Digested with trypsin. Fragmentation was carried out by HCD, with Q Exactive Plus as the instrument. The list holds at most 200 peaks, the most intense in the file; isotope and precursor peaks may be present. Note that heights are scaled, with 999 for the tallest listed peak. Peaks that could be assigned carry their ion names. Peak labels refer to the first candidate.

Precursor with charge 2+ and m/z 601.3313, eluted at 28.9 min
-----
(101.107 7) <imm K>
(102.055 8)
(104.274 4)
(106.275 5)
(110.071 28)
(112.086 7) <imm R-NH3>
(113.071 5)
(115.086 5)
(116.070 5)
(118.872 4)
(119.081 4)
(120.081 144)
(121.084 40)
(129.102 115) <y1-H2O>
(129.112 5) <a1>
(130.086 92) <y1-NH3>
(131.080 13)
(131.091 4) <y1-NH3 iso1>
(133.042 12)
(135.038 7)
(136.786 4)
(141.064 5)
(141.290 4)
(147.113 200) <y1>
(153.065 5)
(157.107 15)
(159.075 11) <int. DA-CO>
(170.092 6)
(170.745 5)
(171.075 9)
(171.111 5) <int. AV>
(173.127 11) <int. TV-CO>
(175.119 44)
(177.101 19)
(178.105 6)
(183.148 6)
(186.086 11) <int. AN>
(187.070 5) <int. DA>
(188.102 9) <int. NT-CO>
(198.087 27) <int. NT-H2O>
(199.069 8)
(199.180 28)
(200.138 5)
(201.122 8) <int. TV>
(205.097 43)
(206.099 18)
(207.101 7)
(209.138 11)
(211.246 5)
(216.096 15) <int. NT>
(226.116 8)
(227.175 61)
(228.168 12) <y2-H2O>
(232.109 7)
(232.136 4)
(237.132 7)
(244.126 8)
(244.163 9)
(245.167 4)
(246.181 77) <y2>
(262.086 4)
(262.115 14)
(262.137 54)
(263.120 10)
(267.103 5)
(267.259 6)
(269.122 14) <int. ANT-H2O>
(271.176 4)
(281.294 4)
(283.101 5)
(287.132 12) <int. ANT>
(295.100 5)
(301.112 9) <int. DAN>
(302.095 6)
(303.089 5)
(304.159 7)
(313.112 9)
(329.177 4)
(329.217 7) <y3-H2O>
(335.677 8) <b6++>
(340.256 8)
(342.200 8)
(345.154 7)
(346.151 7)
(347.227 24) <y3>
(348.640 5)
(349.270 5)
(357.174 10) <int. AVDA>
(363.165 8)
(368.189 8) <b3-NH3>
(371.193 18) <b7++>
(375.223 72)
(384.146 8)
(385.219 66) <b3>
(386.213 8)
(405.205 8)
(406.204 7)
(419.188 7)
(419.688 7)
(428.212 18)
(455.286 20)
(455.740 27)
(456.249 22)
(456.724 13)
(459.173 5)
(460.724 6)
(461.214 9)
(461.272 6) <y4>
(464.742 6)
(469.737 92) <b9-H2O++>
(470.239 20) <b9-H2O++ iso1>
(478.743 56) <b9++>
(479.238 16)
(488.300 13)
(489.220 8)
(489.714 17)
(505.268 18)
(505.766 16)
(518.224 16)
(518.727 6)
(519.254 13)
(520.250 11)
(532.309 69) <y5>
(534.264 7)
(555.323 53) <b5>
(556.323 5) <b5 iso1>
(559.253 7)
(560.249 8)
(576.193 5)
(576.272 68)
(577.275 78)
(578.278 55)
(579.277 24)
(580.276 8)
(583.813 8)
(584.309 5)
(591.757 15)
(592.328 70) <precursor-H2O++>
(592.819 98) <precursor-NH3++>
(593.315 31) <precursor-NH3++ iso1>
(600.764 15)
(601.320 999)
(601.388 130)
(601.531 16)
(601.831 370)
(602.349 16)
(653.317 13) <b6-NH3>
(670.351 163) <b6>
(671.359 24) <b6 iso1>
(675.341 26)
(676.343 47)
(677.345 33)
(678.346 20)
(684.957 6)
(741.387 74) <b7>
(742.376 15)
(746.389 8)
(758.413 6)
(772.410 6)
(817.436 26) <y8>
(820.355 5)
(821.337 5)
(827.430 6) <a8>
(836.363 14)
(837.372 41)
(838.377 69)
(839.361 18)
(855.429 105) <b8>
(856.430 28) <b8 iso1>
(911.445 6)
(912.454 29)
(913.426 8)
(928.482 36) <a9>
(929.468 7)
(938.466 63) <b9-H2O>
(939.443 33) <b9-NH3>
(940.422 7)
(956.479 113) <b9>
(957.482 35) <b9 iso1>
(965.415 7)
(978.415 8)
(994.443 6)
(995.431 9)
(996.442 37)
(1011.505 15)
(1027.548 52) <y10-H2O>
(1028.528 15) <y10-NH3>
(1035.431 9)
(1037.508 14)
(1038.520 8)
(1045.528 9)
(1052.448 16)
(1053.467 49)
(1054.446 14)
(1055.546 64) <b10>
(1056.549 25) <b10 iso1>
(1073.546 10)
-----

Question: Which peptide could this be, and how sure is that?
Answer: RIDAVDANTVK
Probability: 0.99

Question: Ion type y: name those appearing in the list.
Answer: y1, y2, y3, y4, y5 and y8.